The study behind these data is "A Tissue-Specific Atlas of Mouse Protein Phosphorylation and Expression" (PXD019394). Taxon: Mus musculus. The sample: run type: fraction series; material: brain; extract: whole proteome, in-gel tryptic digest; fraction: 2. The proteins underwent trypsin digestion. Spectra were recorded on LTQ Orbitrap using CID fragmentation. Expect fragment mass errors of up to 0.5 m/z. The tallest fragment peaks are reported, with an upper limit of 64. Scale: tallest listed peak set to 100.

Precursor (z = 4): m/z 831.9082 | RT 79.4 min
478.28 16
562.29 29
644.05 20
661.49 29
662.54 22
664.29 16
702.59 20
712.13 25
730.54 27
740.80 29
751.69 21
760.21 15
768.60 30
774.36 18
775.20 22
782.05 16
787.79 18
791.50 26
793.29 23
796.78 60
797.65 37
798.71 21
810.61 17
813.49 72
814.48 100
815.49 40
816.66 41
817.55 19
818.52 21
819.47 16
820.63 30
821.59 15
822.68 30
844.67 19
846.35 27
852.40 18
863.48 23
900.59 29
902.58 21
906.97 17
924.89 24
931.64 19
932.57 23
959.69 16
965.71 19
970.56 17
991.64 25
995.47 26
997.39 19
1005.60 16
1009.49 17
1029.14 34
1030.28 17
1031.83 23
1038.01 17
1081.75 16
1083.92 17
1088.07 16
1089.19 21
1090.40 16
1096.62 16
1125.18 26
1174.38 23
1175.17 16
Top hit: unassigned
Observed mass: 3323.604 Da